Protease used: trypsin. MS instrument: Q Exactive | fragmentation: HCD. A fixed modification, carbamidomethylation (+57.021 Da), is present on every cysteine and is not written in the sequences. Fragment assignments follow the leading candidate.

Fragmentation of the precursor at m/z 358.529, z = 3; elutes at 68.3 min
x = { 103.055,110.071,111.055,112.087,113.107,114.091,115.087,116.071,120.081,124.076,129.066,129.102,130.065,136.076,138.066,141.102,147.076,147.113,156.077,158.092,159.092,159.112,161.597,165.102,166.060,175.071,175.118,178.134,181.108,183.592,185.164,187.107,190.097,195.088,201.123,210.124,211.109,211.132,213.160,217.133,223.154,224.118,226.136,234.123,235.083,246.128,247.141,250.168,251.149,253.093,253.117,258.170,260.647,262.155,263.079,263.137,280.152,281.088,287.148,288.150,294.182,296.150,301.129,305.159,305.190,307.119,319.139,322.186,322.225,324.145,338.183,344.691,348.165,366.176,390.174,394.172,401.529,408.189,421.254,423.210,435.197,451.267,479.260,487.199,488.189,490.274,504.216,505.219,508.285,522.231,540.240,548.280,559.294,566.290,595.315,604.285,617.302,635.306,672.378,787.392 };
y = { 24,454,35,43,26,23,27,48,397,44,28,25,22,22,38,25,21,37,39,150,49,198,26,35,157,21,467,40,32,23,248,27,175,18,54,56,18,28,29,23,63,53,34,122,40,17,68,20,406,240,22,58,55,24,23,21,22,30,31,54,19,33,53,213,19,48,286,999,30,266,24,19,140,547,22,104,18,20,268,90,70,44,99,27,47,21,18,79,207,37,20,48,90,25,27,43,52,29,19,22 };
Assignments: 175.118 [y1], 322.186 [y2], 161.597 [y2^2], 421.254 [y3], 211.132 [y3^2], 508.285 [y4], 595.315 [y5], 251.149 [b2], 366.176 [b3], 183.592 [b3^2], 479.260 [b4], 566.290 [b5], 158.092 [y1-17], 305.159 [y2-17], 490.274 [y4-18], 348.165 [b3-18], 548.280 [b5-18], 635.306 [b6-18], 223.154 [a2], 338.183 [a3], 451.267 [a4], 147.076 [SS-28 internal], 159.112 [SV-28 internal], 175.071 [SS internal], 187.107 [SV internal], 201.123 [LS internal], 247.141 [VF internal], 253.093 [HD internal], 110.071 [H immonium], 112.087 [R-17 immonium], 120.081 [F immonium]
Top hit: LHDLSSVFR 99%
Explained intensity: 60%
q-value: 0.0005
Neutral mass: 1072.565 Da
Order taken from the database: L1-H2